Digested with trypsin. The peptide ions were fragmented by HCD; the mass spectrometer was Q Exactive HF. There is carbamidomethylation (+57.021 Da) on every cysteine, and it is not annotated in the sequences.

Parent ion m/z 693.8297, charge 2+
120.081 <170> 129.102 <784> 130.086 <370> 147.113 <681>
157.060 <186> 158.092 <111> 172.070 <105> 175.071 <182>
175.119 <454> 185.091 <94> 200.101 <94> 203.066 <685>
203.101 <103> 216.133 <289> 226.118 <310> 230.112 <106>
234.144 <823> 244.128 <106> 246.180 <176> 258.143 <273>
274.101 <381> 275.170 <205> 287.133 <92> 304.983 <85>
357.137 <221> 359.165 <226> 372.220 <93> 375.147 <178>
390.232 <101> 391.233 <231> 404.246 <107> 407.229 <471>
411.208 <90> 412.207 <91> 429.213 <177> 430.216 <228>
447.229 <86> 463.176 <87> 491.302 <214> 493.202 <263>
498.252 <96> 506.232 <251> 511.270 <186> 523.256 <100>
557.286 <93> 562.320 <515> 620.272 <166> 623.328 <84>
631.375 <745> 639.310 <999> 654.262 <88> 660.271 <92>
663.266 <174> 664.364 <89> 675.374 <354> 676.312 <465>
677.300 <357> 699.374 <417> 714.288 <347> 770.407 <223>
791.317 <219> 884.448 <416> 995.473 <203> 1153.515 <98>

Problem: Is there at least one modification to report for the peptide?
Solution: None to report.

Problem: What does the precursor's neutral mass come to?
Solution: Subtract 1.00728 from the m/z and multiply the result by 2: 1385.645 Da.

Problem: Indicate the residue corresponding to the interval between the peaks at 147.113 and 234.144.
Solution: The peaks are 87.031 apart, matching serine (S) with residue mass 87.032.

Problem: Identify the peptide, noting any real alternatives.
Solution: SDATQNAHGTGISK (0.99)

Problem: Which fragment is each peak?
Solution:
ion	m/z
y1-H2O	129.102
y1-NH3	130.086
y1	147.113
a2	175.071
b2	203.066
y2-H2O	216.133
y2	234.144
internal GIS	258.143
b3	274.101
b4-H2O	357.137
b4	375.147
y4	404.246
y10-NH3²⁺	498.252
y11²⁺	557.286
y6	562.320
y7	699.374
y8	770.407
y9	884.448
y10-NH3	995.473
b12	1153.515

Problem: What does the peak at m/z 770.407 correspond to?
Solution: The ion y8 accounts for m/z 770.407: the last 8 residues (AHGTGISK), charge 1+.

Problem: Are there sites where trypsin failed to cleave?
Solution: Missed cleavages: none.

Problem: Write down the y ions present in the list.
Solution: y1, y2, y4, y6, y7, y8, y9 and y11.

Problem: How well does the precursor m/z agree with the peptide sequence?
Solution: Calculated m/z 693.8340 implies an error of -6.3 ppm.